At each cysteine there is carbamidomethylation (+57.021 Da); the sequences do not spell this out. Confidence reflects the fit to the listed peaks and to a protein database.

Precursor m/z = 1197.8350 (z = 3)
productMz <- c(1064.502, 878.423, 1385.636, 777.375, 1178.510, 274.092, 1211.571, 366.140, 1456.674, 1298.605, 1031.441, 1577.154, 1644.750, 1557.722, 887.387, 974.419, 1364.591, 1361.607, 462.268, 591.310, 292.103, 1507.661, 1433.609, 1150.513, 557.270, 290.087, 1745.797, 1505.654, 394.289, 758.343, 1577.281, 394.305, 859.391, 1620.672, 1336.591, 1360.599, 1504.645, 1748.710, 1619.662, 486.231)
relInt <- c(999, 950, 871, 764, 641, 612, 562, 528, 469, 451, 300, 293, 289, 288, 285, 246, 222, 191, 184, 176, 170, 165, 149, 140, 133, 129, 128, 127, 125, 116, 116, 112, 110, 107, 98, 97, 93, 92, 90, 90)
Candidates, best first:
#1 AREEASNESGFWS[+79.9663]ADETSTASSFWTGEETSVR: 98%
Formula: C148H216N41O62P
Calculated mass: 3590.4747 Da
Mass error: +2.4 ppm
Bonds covered: 20 of 31
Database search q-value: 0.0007
From protein: G-protein coupled receptor-associated sorting protein 2 (GPRASP2, Q96D09)
Residues: 214-245
Species: Homo sapiens
Order not fixed by the main ion series: A1-E4, S6-N7, S13-E16, G26-E27, T29-R32
Peak assignments:
462.268 → y4
591.310 → y5
777.375 → y7
878.423 → y8
1064.502 → y9
1211.571 → y10
1298.605 → y11
1385.636 → y12
1456.674 → y13
1557.722 → y14
1644.750 → y15
1745.797 → y16
486.231 → b4
557.270 → b5
758.343 → b7
887.387 → b8
974.419 → b9
1031.441 → b10
1178.510 → b11
1364.591 → b12
1433.609 → b13-98
1504.645 → b14-98
1619.662 → b15-98
1748.710 → b16-98
859.391 → a8
1150.513 → a11
1336.591 → a12
1505.654 → b14-98 iso1
1620.672 → b15-98 iso1

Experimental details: Origin (species): Homo sapiens. Recorded for this sample: strain: U2OS; material: cells; genotype: stable HA-RelA expression; treatment: etoposide; dose: 50 µM; time: 120 min; medium: DMEM with 10% FBS; extract: anti-HA RelA immunoprecipitation, TiO2 phosphopeptide enrichment. Peptides were produced with trypsin as the protease. Peptides were fragmented with HCD and the spectra were recorded on Q Exactive HF.